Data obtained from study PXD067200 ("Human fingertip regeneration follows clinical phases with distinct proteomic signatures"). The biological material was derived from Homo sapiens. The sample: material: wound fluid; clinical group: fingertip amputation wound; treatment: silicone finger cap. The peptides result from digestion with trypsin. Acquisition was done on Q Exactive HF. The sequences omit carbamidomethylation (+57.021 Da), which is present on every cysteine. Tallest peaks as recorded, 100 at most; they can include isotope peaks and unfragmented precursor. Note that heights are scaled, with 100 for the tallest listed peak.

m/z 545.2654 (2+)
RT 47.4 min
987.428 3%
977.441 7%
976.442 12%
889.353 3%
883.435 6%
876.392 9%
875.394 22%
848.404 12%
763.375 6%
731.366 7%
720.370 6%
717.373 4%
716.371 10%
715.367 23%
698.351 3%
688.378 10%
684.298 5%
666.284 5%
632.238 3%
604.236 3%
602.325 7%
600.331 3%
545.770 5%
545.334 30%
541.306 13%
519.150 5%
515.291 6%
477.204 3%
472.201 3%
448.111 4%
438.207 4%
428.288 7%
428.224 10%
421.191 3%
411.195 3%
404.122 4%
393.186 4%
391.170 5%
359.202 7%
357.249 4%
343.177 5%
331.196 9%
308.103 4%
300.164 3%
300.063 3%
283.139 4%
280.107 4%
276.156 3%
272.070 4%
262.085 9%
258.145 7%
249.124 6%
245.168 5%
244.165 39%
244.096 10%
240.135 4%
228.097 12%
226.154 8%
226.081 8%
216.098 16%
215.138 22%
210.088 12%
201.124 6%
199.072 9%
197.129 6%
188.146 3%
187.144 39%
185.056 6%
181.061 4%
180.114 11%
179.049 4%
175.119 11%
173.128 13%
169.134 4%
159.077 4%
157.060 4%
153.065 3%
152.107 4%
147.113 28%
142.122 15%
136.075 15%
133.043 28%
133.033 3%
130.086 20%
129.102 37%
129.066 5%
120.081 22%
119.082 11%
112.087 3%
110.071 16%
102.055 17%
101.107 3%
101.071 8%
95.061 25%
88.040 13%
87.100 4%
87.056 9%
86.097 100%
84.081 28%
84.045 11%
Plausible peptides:
- ITCS[Formyl]GDALPK 0.90
Molecular formula: C45H76N12O17S
Intensity explained: 48%
Peak labels: {"84.081": "immonium K-NH3", "86.097": "immonium L/I", "87.100": "immonium L/I+i", "88.040": "immonium D", "101.107": "immonium K", "129.102": "y1-H2O", "130.086": "y1-NH3", "133.043": "immonium C(cam)", "147.113": "y1", "187.144": "a2", "188.146": "a2+i", "197.129": "b2-H2O", "215.138": "b2", "226.154": "y2-H2O", "244.096": "internal GDA", "244.165": "y2", "245.168": "y2+i", "357.249": "y3", "428.288": "y4", "438.207": "y8²⁺", "448.111": "internal CS[Formyl]GD", "600.331": "y6", "715.367": "y7", "716.371": "y7+i", "717.373": "y7+2i", "875.394": "y8", "876.392": "y8+i", "976.442": "y9", "977.441": "y9+i"}